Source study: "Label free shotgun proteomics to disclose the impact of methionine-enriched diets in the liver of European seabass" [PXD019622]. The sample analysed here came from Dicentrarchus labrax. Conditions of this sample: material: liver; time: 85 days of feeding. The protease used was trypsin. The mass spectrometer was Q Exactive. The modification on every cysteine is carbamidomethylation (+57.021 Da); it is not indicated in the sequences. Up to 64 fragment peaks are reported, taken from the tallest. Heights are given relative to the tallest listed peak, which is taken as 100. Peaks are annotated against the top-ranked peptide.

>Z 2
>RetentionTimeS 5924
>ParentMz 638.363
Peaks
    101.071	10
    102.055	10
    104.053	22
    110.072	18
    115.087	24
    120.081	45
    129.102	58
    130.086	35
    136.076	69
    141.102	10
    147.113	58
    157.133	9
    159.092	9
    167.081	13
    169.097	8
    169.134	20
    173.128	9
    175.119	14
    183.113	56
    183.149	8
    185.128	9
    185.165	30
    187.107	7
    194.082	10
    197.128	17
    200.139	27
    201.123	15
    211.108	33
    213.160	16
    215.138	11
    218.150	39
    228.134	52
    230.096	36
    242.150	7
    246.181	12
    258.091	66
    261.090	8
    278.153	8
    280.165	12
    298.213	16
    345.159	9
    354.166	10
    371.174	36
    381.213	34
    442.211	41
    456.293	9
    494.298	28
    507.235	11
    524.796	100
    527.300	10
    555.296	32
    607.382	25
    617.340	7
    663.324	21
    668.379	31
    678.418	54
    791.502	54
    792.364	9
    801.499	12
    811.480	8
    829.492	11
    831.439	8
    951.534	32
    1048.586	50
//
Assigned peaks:
y1 +K 147.113
y2 +A 218.150
y3 +Y 381.213
y4 +L 494.298
y5 +I 607.382
y6 +A 678.418
y7 +L 791.502
y8 +C 951.534
y9 +P 1048.586
y9++ 524.796
b2 +LN 228.134
y1-H2O 129.102
y1-NH3 130.086
y2-NH3 201.123
b2-NH3 211.108
a2 200.139
internal-LA-CO 157.133
internal-LA 185.128
internal-PC-CO 230.096
internal-PC 258.091
internal-LAI 298.213
internal-CLA 345.159
internal-PCL 371.174
internal-PCLA 442.211
internal-PCLAI 555.296
internal-PCLAIL 668.379
Imm-Y 136.076
Match: LNPCLAILYAK
Probability correct: 99%
Modified residues: only the fixed ones | Formula: C59H98N14O15S | Calculated monoisotopic mass: 1274.7057 Da | Matched intensity: 66% | Protein's organism: Dicentrarchus labrax | Measured neutral mass: 1274.711 Da | Order not shown by the fragments: L1-N2